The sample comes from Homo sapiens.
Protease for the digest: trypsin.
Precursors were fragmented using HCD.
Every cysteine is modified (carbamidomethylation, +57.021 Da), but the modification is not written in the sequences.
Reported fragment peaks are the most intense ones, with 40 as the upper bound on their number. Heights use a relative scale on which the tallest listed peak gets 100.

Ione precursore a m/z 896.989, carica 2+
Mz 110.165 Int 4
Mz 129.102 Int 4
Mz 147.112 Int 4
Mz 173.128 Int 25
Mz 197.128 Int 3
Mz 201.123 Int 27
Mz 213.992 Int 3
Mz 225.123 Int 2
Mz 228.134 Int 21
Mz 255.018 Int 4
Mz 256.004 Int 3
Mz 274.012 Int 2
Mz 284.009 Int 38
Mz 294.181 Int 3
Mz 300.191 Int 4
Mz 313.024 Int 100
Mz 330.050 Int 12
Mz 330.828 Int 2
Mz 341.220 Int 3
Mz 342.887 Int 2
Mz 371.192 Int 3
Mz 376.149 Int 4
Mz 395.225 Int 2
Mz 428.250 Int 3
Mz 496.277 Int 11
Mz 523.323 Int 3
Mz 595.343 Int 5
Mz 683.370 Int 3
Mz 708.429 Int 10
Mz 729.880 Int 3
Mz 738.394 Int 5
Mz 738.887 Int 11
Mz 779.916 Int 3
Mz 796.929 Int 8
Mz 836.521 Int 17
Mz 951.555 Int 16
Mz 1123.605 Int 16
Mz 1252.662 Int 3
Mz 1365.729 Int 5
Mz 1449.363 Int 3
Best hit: TVVQLEGDN[Deamidated]KLVTTFK
Match confidence: 99%
Modifications: deamidation on N9; Theoretical neutral mass: 1791.9618 Da; Bond coverage: 13 of 15; Source protein: Fatty acid-binding protein, liver (FABP1, P07148); Taxon: Homo sapiens; Stretches of unproven order: T1-V2, G7-D8
Assignments: 129.102: y1-H2O | 147.112: y1 | 173.128: a2 | 201.123: b2 | 228.134: int. VQ | 294.181: y2 | 300.191: b3 | 341.220: int. VQL | 371.192: int. QLE | 395.225: y3 | 428.250: b4 | 496.277: y4 | 523.323: b5-H2O | 595.343: y5 | 683.370: y12(2+) | 708.429: y6 | 738.394: y13-H2O(2+) | 738.887: y13-NH3(2+) | 796.929: y14(2+) | 836.521: y7 | 951.555: y8 | 1123.605: y10 | 1252.662: y11 | 1365.729: y12